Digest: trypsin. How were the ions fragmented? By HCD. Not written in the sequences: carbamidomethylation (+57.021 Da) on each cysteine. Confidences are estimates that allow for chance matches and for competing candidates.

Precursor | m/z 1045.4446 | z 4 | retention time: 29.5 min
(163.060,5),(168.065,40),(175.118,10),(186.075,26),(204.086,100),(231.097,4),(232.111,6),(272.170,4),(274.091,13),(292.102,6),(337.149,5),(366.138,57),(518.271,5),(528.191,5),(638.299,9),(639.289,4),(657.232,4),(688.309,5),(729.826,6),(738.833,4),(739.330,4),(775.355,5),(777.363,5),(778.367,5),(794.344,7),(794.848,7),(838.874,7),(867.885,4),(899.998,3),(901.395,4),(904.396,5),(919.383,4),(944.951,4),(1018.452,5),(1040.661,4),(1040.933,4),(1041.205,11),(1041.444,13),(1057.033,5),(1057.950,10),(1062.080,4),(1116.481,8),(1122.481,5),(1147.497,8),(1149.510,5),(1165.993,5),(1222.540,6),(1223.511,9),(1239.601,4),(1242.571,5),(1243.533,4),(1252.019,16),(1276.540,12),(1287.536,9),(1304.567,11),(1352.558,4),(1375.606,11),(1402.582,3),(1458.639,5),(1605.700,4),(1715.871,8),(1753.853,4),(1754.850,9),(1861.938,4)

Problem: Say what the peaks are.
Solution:
y1 175.118
y6 638.299
y7 775.355
y8 904.396
y10 1116.481
y12 1304.567
y19^2 1057.950
y20^2 1122.481
y21^2 1165.993
y22^2 1223.511
y23^2 1252.019
y24^2 1287.536
y26^2 1402.582
b3 337.149
b8 919.383
b9 1018.452
b10 1147.497
b11 1276.540
b12 1375.606
b12^2 688.309
b13^2 738.833
b14 1605.700
b15^2 838.874
b13-H2O 1458.639
b13-H2O^2 729.826
b14-H2O^2 794.344
b14-NH3^2 794.848
precursor-H2O^4 1040.933
b13^2 isotope 739.330

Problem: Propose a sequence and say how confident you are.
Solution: {"[Gln->pyro-Glu]-QPQENTTHVEEVTEAGDSEGEQSYFVSTPDEHPGGHDR": "99%"}

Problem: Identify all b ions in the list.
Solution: b3, b8, b9, b10, b11, b12, b13, b14 and b15.

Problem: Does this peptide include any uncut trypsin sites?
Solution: Count: 0.

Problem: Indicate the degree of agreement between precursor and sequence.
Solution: The expected m/z is 1045.4484, making the error -3.6 ppm.